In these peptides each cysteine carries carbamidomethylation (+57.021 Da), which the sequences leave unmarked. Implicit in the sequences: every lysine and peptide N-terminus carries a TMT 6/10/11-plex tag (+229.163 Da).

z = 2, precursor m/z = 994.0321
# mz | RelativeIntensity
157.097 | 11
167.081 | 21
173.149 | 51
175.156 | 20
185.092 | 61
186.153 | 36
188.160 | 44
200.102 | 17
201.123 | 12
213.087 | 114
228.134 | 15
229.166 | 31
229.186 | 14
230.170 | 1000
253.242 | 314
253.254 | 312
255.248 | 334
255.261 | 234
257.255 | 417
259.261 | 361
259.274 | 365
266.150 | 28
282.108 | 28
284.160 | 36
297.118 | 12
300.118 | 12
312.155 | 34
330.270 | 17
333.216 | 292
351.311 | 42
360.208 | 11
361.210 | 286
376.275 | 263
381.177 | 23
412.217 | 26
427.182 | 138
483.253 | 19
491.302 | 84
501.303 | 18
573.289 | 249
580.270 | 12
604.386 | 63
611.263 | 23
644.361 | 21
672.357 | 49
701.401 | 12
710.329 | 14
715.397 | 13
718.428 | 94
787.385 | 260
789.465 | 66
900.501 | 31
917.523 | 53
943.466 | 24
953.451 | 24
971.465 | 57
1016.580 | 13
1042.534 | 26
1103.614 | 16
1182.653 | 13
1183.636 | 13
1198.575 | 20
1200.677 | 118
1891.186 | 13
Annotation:
376.275,y1 +K
491.302,y2 +D
604.386,y3 +L
718.428,y4 +N
789.465,y5 +A
917.523,y6 +Q
1103.614,y8 +SV
1200.677,y9 +P
361.210,b1 +M
573.289,b3 +PD
672.357,b4 +V
787.385,b5 +D
971.465,b7 +PS
701.401,y4-NH3
900.501,y6-NH3
953.451,b7-H2O
333.216,a1
644.361,a4
266.150,PSV-H2O internal
282.108,DPS-H2O internal
284.160,PSV internal
300.118,DPS internal
312.155,PDV internal
412.217,PSVQ internal
427.182,PDVD internal
483.253,PSVQA internal
611.263,PDVDPS internal
230.170,whole tag
Sequences that fit: {"MPDVDPSVQANLDK": 0.99}
Modified residues: only the fixed ones
Precursor mass error: -0.1 ppm
Neutral mass: 1986.050 Da
Order not shown by the fragments: P2-D3

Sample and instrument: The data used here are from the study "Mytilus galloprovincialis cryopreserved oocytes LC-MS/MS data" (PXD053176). The biological source of the sample is Mytilus galloprovincialis. Protein cleavage by trypsin. The mass spectrometer was LTQ Orbitrap Elite.